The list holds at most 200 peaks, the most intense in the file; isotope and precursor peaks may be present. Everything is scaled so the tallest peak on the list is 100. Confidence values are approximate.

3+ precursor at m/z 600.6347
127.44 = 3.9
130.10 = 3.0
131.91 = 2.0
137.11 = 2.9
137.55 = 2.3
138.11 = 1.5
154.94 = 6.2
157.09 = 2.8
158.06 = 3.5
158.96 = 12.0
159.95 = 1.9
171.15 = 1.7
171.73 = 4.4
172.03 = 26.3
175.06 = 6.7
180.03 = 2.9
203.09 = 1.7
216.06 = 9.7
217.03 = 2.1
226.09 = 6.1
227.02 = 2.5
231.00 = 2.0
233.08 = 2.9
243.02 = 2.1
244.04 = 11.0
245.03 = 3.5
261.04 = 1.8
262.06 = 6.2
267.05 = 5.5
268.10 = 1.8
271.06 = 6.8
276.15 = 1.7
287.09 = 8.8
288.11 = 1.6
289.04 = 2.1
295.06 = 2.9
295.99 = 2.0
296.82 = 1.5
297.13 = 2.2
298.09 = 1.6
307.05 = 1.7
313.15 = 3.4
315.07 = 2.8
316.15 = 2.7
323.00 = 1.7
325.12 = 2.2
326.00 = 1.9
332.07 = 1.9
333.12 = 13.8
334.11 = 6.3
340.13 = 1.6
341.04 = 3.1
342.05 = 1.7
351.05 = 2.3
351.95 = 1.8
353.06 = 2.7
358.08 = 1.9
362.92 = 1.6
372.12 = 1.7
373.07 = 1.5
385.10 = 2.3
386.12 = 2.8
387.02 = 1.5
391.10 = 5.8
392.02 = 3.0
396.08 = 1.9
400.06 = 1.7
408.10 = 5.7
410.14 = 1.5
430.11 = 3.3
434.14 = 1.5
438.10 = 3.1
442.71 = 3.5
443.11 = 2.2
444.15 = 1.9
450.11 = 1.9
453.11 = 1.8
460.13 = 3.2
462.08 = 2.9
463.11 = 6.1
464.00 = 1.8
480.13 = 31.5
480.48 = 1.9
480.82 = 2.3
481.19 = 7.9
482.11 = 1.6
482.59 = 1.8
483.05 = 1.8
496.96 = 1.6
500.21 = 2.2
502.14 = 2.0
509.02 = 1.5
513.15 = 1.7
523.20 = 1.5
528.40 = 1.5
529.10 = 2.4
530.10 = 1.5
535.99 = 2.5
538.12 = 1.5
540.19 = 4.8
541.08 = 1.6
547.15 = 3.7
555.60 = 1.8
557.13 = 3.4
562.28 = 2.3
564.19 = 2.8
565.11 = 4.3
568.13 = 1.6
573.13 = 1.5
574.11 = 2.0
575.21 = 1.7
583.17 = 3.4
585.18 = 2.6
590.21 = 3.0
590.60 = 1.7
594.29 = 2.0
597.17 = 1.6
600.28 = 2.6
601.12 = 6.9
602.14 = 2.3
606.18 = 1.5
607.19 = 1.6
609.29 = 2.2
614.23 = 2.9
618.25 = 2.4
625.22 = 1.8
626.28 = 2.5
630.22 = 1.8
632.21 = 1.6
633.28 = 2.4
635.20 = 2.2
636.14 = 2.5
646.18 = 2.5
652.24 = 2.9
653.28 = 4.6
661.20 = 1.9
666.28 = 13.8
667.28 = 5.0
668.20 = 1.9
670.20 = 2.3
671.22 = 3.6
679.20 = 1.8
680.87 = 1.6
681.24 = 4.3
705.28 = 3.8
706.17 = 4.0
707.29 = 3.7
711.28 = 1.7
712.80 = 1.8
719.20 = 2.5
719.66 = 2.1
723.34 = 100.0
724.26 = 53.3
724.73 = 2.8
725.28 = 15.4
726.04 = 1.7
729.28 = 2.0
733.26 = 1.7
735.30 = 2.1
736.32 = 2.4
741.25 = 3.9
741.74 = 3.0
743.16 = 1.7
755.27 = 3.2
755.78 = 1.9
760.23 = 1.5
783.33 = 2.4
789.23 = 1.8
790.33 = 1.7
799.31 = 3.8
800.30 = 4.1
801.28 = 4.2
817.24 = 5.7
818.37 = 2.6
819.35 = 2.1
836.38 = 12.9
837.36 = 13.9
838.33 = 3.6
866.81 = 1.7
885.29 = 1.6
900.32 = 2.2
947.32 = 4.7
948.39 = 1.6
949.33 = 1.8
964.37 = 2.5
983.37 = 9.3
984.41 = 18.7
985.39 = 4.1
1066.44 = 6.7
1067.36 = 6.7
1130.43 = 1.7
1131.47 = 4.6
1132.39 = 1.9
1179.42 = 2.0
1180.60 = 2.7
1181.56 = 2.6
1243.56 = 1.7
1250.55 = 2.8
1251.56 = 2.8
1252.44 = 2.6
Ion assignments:
- y1 +R, 175.06
- y2 +S, 262.06
- y3 +A, 333.12
- y4 +F, 480.13
- y5 +W, 666.28
- y6 +G, 723.34
- y7 +L, 836.38
- y8 +F, 983.37
- b2 +GN, 172.03
- b3 +V, 271.06
- b7, 670.20
- b8 +M(+15.99), 817.24
- b9 +F, 964.37
- y2-H2O, 244.04
- y3-H2O, 315.07
- y6-H2O, 705.28
- b6-NH3, 540.19
- b7-NH3, 653.28
- W immonium, 158.96
- b6-NH3 M+1, 541.08
- y5 M+1, 667.28
- y6 M+1, 724.26
Possible identities:
#1 GNVSQALM(+15.99)FLGWFASR - secure
Molecular formula: C82H122N22O22S; Monoisotopic mass: 1798.8825 Da; Intensity explained: 40%; Bonds covered: 11 of 15; Source protein: OpcA protein (Tery_0685, Q118F2); Position in protein: 295-310; Precursor neutral mass: 1798.882 Da; Order taken from the database: G1-N2, S4-L7

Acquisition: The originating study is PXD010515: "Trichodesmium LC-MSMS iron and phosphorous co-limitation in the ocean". The sample was taken from Trichodesmium erythraeum IMS101. Sample conditions: strain: IMS101. The proteins had been digested by trypsin. MS/MS acquired on Orbitrap Fusion. Low-resolution MS/MS; allow 0.5 m/z on fragment masses.